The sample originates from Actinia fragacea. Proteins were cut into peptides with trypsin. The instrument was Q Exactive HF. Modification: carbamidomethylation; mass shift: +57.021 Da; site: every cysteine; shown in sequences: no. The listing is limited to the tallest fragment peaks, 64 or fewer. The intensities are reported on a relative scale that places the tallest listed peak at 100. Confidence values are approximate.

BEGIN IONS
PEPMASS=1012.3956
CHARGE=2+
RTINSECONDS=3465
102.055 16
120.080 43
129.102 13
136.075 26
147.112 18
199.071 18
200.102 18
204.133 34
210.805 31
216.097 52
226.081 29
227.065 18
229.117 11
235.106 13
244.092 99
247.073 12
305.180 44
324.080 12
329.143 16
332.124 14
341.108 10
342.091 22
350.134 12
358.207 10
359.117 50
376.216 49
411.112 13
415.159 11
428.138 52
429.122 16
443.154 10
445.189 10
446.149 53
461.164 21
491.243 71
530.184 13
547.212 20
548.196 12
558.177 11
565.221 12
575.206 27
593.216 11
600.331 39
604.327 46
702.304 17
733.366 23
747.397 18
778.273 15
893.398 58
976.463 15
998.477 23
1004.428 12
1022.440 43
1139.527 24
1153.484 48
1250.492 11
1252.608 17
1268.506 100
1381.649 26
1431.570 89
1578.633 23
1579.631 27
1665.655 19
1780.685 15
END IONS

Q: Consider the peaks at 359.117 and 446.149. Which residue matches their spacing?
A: That is a gap of 87.032, so it matches serine (S) (residue mass 87.032).

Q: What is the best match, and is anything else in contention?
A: NEDSFYDMECEIDATGK
Match confidence: 99%

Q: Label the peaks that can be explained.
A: 147.11: y1 | 204.13: y2 | 305.18: y3 | 376.22: y4 | 491.24: y5 | 604.33: y6 | 733.37: y7 | 893.40: y8 | 1022.44: y9 | 1153.48: y10 | 1268.51: y11 | 1431.57: y12 | 1578.63: y13 | 1665.66: y14 | 1780.69: y15 | 244.09: b2 | 359.12: b3 | 446.15: b4 | 593.22: b5 | 129.10: y1-H2O | 358.21: y4-H2O | 1004.43: y9-H2O | 1250.49: y11-H2O | 226.08: b2-H2O | 227.07: b2-NH3 | 341.11: b3-H2O | 342.09: b3-NH3 | 428.14: b4-H2O | 429.12: b4-NH3 | 575.21: b5-H2O | 216.10: a2 | 565.22: a5 | 229.12: ID internal | 235.11: SF internal | 247.07: DM internal | 332.12: DSF-H2O internal | 350.13: DSF internal | 102.06: E immonium | 120.08: F immonium | 136.08: Y immonium | 1579.63: y13 isotope